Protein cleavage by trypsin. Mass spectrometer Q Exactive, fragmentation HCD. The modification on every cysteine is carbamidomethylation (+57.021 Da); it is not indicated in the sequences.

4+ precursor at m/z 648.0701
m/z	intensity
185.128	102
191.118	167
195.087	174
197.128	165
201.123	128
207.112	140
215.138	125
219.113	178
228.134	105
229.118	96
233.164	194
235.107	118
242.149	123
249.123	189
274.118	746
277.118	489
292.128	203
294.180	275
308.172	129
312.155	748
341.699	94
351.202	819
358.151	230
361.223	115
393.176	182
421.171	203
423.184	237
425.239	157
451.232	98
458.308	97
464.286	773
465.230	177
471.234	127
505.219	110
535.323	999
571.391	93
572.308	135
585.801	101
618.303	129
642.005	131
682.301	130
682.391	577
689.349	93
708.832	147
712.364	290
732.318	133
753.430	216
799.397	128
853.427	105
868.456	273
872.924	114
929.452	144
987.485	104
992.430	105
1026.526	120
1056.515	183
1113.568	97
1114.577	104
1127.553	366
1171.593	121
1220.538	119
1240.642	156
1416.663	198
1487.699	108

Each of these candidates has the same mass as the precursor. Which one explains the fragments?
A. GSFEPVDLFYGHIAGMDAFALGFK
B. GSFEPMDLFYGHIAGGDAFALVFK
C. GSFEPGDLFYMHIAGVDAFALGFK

Select A (GSFEPVDLFYGHIAGMDAFALGFK). The b and y ion matches total 17 for A, 4 for B and 10 for C.

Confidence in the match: 99%
Fragment ions:
m/z 294.180: y2
m/z 351.202: y3
m/z 464.286: y4
m/z 535.323: y5
m/z 682.391: y6
m/z 341.699: y6++
m/z 753.430: y7
m/z 868.456: y8
m/z 1056.515: y10
m/z 1127.553: y11
m/z 1240.642: y12
m/z 689.349: y13++
m/z 799.397: y15++
m/z 872.924: y16++
m/z 292.128: b3
m/z 421.171: b4
m/z 732.318: b7
m/z 274.118: b3-H2O
m/z 393.176: a4
m/z 185.128: internal IA
m/z 191.118: internal AF-CO
m/z 195.087: internal GH
m/z 197.128: internal PV
m/z 201.123: internal DL-CO
m/z 207.112: internal SF-CO
m/z 219.113: internal AF
m/z 229.118: internal DL
m/z 235.107: internal SF
m/z 242.149: internal IAG
m/z 249.123: internal FE-CO
m/z 277.118: internal FE
m/z 308.172: internal GHI
m/z 312.155: internal PVD
m/z 358.151: internal YGH
m/z 425.239: internal PVDL
m/z 471.234: internal YGHI
m/z 505.219: internal FYGH
m/z 572.308: internal PVDLF